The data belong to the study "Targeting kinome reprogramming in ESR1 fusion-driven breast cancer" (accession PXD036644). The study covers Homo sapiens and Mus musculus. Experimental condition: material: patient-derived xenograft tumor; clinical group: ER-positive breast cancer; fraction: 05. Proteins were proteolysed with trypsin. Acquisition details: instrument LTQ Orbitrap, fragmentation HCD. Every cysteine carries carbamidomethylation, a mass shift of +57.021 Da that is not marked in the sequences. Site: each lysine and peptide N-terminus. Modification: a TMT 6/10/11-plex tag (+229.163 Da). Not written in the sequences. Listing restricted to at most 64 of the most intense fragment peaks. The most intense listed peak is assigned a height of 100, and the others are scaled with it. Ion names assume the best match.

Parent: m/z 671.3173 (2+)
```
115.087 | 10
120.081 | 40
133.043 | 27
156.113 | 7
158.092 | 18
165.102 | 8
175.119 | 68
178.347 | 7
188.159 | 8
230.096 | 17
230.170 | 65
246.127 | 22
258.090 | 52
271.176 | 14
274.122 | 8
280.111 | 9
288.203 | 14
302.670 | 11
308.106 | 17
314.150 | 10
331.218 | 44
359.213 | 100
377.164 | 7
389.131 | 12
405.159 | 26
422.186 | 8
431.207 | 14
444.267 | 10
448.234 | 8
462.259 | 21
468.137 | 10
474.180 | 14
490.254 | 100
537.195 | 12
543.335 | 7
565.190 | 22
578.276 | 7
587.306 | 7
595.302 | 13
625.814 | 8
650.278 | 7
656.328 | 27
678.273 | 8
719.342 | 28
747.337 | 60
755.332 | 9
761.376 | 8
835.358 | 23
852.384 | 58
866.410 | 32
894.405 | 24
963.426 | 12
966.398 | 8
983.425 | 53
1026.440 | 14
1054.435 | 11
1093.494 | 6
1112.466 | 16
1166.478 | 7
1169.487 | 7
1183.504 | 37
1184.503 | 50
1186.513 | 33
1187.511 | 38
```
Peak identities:
175.119 → y1 +R
288.203 → y2 +L
448.234 → y3 +C
595.302 → y4 +F
755.332 → y5 +C
852.384 → y6 +P
983.425 → y7 +M
359.213 → b1 +E
490.254 → b2 +M
587.306 → b3 +P
747.337 → b4 +C
894.405 → b5 +F
1054.435 → b6 +C
158.092 → y1-NH3
271.176 → y2-NH3
431.207 → y3-NH3
578.276 → y4-NH3
835.358 → y6-NH3
966.398 → y7-NH3
331.218 → a1
462.259 → a2
719.342 → a4
866.410 → a5
1026.440 → a6
230.096 → PC-CO internal
246.127 → CL-CO internal
258.090 → PC internal
274.122 → CL internal
280.111 → CF-CO internal
308.106 → CF internal
389.131 → MPC internal
405.159 → PCF internal
468.137 → CFC internal
565.190 → PCFC internal
678.273 → PCFCL internal
120.081 → Imm-F
133.043 → Imm-C(cam)
230.170 → whole tag
Suggested sequence: EMPCFCLR 0.99
Error: -3.1 ppm
Matched intensity: 74%
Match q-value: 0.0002